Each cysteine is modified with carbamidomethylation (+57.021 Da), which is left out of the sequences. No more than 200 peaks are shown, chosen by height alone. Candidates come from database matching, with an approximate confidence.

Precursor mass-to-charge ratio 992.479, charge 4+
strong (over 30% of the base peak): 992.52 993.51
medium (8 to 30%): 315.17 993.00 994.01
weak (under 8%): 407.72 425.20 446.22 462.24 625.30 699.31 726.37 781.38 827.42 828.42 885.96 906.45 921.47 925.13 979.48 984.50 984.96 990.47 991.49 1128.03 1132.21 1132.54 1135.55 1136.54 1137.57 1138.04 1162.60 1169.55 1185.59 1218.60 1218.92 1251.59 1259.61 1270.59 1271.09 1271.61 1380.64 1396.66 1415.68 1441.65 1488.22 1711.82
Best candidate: SVQFLEDSSPLSHPIRPESYVSMENFYTTTVYDK (confidence 90%)
Chemical formula: C178H264N42O59S | Matched intensity: 21%
Interpreted peaks: 315.17 [b3+]; 425.20 [y3+]; 462.24 [b4+]; 726.37 [y6+]; 827.42 [y7+]; 828.42 [y7+ isotope]; 990.47 [y8+]; 1135.55 [b20++]; 1137.57 [y9+]; 1185.59 [b11-H2O+]; 1251.59 [y10+]; 1270.59 [y21++]; 1271.09 [y21++ isotope]; 1380.64 [y11+]; 1415.68 [b25++]

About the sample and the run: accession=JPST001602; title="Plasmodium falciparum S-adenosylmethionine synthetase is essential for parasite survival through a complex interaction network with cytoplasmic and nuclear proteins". Sample details: organism: Plasmodium falciparum; strain: NF54; extract: streptavidin pull-down of biotinylated proteins; method: nanoLC-MS/MS Orbitrap Exploris 480 DDA positive mode. For digestion, trypsin was used. How were the ions fragmented? By HCD.